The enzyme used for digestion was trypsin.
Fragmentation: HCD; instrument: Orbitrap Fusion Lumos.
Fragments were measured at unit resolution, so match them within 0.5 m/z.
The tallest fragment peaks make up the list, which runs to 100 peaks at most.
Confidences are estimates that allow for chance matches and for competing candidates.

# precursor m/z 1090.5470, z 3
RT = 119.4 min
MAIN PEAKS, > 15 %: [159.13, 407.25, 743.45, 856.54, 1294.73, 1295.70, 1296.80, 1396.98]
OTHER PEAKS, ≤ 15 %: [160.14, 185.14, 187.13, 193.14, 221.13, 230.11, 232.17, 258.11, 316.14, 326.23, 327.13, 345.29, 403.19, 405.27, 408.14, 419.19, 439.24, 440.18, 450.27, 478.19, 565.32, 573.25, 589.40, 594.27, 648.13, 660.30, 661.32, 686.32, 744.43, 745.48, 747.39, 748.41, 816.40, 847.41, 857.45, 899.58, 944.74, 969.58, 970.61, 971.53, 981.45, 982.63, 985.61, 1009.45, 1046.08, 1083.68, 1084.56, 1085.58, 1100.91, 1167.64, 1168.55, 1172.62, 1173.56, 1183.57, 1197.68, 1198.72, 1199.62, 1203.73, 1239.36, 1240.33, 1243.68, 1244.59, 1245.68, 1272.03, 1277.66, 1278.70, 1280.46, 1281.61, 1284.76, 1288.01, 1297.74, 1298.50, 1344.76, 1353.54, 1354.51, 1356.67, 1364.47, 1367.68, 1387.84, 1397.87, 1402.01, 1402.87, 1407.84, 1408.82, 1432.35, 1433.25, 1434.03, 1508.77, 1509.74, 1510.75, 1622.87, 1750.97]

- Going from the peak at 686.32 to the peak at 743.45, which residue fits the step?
  Observed difference: 57.13. Matching residue: glycine (G). Residue mass: 57.02.

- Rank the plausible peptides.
  GYWASLDASTQTTHELTIPNNLIGC[Nethylmaleimide]IIGR, very high, 99%

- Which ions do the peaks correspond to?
  232.17 is y(2) +GR; 345.29 is y(3) +I; 686.32 is y(5) +C[Nethylmaleimide]I; 743.45 is y(6) +G; 856.54 is y(7) +I; 969.58 is y(8) +L; 1083.68 is y(9) +N; 1197.68 is y(10) +N; 1294.73 is y(11) +P; 648.13 is y(11)++; 1407.84 is y(12) +I; 1508.77 is y(13) +T; 1750.97 is y(15) +EL; 944.74 is y(16)++ +H; 1203.73 is y(21)++; 1239.36 is y(22)++ +A; 1396.98 is y(25)++ +SLD; 1432.35 is y(26)++ +A; 221.13 is b(2) +GY; 407.25 is b(3) +W; 478.19 is b(4) +A; 565.32 is b(5) +S; 1277.66 is y(11)-NH3; 660.30 is b(6)-H2O; 193.14 is a(2); 450.27 is a(4); 159.13 is imm(W); 408.14 is b(3) 13C; 744.43 is y(6) 13C; 857.45 is y(7) 13C; 970.61 is y(8) 13C; 1198.72 is y(10) 13C; 1295.70 is y(11) 13C

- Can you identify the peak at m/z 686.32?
  The ion at m/z 686.32 is y(5), corresponding to the last 5 residues (CIIGR), charge 1+.